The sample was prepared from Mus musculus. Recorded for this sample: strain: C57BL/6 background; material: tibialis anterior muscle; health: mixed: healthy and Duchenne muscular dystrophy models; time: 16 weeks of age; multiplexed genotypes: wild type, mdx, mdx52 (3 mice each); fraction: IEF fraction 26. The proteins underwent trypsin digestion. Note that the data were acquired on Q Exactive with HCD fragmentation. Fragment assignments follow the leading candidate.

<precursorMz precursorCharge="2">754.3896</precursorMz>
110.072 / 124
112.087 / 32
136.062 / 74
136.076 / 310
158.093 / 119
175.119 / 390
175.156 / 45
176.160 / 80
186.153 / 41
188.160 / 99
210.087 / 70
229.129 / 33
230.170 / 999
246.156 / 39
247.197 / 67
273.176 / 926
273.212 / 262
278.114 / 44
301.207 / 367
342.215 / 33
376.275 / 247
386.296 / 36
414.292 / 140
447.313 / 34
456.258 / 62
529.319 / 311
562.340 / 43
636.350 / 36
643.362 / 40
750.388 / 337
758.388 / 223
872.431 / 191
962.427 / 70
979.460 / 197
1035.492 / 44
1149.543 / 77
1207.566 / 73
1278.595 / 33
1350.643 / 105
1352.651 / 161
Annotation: 112.087 [immonium R-NH3], 136.076 [immonium Y], 158.093 [y1-NH3], 175.119 [y1], 229.129 [y2-NH3], 230.170 [cleaved tag], 246.156 [y2], 273.212 [a1], 278.114 [internal-NY], 301.207 [b1], 342.215 [y3-NH3], 386.296 [a2], 414.292 [b2], 456.258 [y4-NH3], 529.319 [b3], 636.350 [y5], 643.362 [b4], 750.388 [y6], 758.388 [b5], 872.431 [b6], 962.427 [y8-NH3], 979.460 [y8], 1035.492 [b7], 1149.543 [b8], 1207.566 [y10]
Assignment: (tmt)-ALDNDNYNLAR 0.99
Molecular formula: C61[13C]4H103N18[15N]O22 | Calculated monoisotopic mass: 1506.7630 Da | Mass error: +1.1 ppm | Matched intensity: 67% | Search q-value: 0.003 | Taxon: Mus musculus | Residues whose order the peaks leave open: none